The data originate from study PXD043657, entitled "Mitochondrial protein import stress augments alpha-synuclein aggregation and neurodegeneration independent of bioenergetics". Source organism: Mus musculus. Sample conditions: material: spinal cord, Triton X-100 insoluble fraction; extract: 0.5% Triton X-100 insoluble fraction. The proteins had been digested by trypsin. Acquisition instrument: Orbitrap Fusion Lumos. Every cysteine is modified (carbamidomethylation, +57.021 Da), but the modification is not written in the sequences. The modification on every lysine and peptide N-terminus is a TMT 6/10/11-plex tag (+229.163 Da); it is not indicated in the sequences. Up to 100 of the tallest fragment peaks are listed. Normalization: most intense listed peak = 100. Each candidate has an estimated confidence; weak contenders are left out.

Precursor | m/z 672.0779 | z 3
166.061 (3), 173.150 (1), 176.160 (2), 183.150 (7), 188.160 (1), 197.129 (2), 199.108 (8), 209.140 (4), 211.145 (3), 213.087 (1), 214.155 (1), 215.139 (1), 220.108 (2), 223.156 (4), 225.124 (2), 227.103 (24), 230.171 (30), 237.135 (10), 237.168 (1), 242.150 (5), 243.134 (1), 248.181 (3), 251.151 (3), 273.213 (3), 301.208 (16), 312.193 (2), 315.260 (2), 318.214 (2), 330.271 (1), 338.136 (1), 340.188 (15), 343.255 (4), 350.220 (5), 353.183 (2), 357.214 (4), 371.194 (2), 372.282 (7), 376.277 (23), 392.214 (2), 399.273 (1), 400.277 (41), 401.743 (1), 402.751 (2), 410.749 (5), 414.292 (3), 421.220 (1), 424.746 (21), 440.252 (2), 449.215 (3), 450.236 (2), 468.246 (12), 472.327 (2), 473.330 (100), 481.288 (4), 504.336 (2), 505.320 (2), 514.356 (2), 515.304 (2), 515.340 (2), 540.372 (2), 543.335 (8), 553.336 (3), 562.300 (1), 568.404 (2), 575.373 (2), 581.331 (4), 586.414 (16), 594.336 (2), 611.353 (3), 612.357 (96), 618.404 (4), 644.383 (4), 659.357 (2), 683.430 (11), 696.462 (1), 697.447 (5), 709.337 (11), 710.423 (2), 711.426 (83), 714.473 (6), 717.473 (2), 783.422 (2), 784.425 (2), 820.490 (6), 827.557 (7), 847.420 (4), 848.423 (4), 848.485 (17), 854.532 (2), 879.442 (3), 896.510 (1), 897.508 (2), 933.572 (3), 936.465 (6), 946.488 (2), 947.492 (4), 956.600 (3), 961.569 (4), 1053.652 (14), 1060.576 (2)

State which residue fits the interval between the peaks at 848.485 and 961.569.
The step is 113.084; leucine or isoleucine (L/I) has residue mass 113.084 and matches it.

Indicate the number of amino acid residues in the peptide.
14 residues.

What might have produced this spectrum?
AVPDVHLPELQLPK - 99%

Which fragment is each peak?
int. LP-CO (183.150) | int. VP (197.129) | int. PE-CO (199.108) | int. VH-CO (209.140) | int. LP (211.145) | int. PD (213.087) | int. LQ-CO (214.155) | int. EL-CO (215.139) | int. HL-CO (223.156) | int. EL-H2O (225.124) | int. PE (227.103) | cleaved tag (230.171) | int. VH (237.135) | y2^2+ (237.168) | int. LQ (242.150) | int. EL (243.134) | int. HL (251.151) | a1 (273.213) | b1 (301.208) | int. LPE (340.188) | int. VHL (350.220) | int. ELQ-H2O (353.183) | int. ELQ (371.194) | a2 (372.282) | y1 (376.277) | b2 (400.277) | b6^2+ (424.746) | int. PDVH (449.215) | int. PELQ (468.246) | y2 (473.330) | b7^2+ (481.288) | int. PDVHL (562.300) | y3-H2O (568.404) | int. PELQL (581.331) | y3 (586.414) | b9^2+ (594.336) | b4 (612.357) | int. PDVHLP (659.357) | a5 (683.430) | y4-H2O (696.462) | y4-NH3 (697.447) | b5 (711.426) | y4 (714.473) | a6 (820.490) | y5 (827.557) | b6 (848.485) | a7 (933.572) | y6 (956.600) | b7 (961.569) | y7 (1053.652)

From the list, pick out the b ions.
b1, b2, b4, b5, b6, b7 and b9.